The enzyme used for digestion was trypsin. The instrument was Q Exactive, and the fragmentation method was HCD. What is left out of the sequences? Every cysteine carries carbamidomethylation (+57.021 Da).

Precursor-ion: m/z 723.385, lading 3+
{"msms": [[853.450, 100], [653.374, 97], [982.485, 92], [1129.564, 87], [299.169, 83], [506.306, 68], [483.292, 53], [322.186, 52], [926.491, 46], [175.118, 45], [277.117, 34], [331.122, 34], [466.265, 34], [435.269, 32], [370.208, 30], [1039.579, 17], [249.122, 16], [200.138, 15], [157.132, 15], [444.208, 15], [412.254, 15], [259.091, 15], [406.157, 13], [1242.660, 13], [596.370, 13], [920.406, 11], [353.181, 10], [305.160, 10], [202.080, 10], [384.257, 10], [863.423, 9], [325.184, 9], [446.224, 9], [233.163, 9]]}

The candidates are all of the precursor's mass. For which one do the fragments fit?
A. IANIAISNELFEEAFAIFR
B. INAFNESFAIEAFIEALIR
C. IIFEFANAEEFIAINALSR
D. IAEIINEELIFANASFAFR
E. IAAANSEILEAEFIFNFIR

IANIAISNELFEEAFAIFR, choice A. Counting the matched b and y ions gives 15 for A, 2 for B, 1 for C, 2 for D and 2 for E.

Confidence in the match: 99%
Explained peaks: {"175.118": "y1", "322.186": "y2", "435.269": "y3", "506.306": "y4", "653.374": "y5", "853.450": "y7", "982.485": "y8", "1129.564": "y9", "1242.660": "y10", "299.169": "b3", "412.254": "b4", "483.292": "b5", "596.370": "b6", "926.491": "b9", "1039.579": "b10", "305.160": "y2-NH3", "466.265": "b5-NH3", "157.132": "a2", "384.257": "a4", "202.080": "internal SN", "249.122": "internal FE-CO", "259.091": "internal EE", "277.117": "internal FE", "331.122": "internal SNE", "370.208": "internal ANIA", "406.157": "internal FEE", "444.208": "internal ISNE"}